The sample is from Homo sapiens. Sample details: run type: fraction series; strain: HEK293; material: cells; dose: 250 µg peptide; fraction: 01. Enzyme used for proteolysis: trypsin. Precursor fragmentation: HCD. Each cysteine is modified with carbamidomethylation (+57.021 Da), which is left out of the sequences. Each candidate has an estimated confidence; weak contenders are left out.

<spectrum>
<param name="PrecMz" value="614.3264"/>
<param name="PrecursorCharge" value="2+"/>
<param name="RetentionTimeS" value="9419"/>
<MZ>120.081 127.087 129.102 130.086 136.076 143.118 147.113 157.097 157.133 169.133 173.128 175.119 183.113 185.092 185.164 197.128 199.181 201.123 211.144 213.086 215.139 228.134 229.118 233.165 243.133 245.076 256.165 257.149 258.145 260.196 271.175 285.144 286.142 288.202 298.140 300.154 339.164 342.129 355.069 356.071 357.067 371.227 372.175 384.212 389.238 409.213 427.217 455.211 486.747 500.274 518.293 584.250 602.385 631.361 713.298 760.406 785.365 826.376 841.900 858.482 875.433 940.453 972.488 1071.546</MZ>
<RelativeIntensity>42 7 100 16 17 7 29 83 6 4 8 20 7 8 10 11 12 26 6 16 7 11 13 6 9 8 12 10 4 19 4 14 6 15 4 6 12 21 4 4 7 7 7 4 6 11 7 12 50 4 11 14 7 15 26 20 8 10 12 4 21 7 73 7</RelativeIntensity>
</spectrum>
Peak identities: 129.102 -> a1, 130.086 -> y1-17, 147.113 -> y1, 157.097 -> b1, 169.133 -> internal VP-28, 185.092 -> internal PD-28, 197.128 -> internal VP, 213.086 -> internal PD, 215.139 -> internal EI-28, 243.133 -> internal EI, 245.076 -> internal DE, 256.165 -> b2, 260.196 -> y2, 342.129 -> internal PDE, 371.227 -> y3-18, 372.175 -> internal EIE, 389.238 -> y3, 455.211 -> internal PDEI, 486.747 -> y8^2, 500.274 -> y4-18, 584.250 -> internal PDEIE, 631.361 -> y5, 713.298 -> internal PDEIEE, 760.406 -> y6, 875.433 -> y7, 972.488 -> y8, 1071.546 -> y9
Candidate sequences:
1) [Carbamyl]-IVPDEIEEIK (almost certain)
Modifications: carbamylation on the N-terminus | Theoretical neutral mass: 1226.6394 Da | Error: -1.0 ppm | Matched intensity: 62% | Bonds covered: 8 of 9 | From protein: Gephyrin (GPHN, Q9NQX3) | Location: 58-67 | Taxon: Homo sapiens | Stretches of unproven order: I6-E7